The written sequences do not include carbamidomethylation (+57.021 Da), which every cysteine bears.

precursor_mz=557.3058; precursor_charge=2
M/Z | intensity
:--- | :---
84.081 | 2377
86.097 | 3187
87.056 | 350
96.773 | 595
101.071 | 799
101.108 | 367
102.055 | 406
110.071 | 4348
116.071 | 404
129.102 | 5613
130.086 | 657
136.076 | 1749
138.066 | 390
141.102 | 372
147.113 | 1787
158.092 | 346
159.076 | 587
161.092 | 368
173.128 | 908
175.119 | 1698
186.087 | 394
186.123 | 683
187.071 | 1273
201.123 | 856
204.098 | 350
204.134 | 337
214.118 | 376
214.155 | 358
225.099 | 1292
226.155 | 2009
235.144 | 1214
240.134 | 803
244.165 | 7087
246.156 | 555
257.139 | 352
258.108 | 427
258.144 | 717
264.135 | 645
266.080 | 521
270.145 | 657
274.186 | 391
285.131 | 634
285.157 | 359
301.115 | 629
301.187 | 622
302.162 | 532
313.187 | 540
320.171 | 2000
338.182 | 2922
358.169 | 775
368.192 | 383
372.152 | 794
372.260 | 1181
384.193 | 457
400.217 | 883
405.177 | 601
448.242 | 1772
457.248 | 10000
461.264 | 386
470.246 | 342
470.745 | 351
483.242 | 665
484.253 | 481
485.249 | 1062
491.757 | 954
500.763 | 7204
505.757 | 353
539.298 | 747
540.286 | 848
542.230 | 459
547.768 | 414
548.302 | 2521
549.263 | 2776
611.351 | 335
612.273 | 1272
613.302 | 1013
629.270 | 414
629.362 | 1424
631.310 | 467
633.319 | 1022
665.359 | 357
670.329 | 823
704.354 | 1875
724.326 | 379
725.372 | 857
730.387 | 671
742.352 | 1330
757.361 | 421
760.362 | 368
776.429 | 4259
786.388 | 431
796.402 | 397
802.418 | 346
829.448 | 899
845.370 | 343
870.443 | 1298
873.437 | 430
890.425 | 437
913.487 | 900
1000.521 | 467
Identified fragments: imm(K-NH3) (84.081), imm(L/I) (86.097), imm(Q) (101.071), imm(K) (101.108), imm(E) (102.055), imm(H) (110.071), y1-H2O (129.102), y1-NH3 (130.086), y1 (147.113), a2 (173.128), b2 (201.123), SH internal (225.099), y2-H2O (226.155), EK-H2O internal (240.134), y2 (244.165), QE internal (258.108), EK internal (258.144), b3-H2O (320.171), b3 (338.182), y3 (372.260), FQE internal (405.177), y7-H2O^2+ (448.242), y7^2+ (457.248), b8^2+ (484.253), b4 (485.249), y8-H2O^2+ (491.757), y8^2+ (500.763), precursor-H2O^2+ (548.302), y5-H2O (611.351), b5 (613.302), y5 (629.362), b6 (742.352), y6 (776.429), b7 (870.443), y7 (913.487), y8 (1000.521)
Best candidate: ISHFQEKPK
Reliability: confident
Modifications: none
Calculated mass: 1112.5978 Da
Precursor mass error: -0.7 ppm
Matched intensity: 65%
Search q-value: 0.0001
Observed mass: 1112.597 Da
Residues whose order the peaks leave open: none

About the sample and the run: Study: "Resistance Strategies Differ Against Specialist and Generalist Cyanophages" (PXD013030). The sample: organism: Synechococcus; treatment: cyanophage infection. Enzymatic digestion was performed using trypsin. For these measurements the instrument was Q Exactive and fragmentation was done by HCD.